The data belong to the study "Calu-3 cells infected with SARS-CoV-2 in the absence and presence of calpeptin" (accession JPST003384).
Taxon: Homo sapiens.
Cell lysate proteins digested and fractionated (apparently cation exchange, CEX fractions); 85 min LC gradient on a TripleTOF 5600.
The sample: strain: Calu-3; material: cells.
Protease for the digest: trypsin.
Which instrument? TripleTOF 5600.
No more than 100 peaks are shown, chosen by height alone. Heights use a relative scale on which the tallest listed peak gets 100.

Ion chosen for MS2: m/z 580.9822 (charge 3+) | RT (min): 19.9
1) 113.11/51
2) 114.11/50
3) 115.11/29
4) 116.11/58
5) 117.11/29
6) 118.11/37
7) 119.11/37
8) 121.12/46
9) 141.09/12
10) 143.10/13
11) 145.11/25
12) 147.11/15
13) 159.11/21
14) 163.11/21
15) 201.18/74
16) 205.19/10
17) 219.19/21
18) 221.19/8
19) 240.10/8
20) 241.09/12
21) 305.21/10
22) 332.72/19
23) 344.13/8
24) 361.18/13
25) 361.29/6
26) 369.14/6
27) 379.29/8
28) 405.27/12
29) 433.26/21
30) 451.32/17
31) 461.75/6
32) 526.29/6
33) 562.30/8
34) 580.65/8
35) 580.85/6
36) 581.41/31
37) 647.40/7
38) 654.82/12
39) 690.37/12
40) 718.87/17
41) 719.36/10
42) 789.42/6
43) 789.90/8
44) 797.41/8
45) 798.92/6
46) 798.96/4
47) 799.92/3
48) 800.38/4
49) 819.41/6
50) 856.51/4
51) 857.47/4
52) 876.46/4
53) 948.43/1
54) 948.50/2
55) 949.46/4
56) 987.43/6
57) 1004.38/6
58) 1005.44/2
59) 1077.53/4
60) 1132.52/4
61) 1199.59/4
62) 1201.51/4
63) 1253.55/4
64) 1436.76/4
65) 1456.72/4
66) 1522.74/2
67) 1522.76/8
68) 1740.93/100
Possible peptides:
  (itraq8)-QEQEEEGRK(itraq8) 0.90
Mods: an iTRAQ 8-plex tag on the N-terminus and an iTRAQ 8-plex tag on K9; Molecular formula: C58[13C]14H121N21[15N]2O26; Bonds covered: 4 of 8; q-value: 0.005; Protein: Cytosolic acyl coenzyme A thioester hydrolase (ACOT7, O00154); Residues the ladder does not order: Q1-Q3, G7-R8
Annotated peaks: 113.11 = reporter, 114.11 = reporter, 115.11 = reporter, 116.11 = reporter, 117.11 = reporter, 118.11 = reporter, 119.11 = reporter, 121.12 = reporter, 305.21 = whole tag, 332.72 = y3^2+, 451.32 = y1, 526.29 = y6^2+, 690.37 = b3, 819.41 = b4, 1740.93 = parent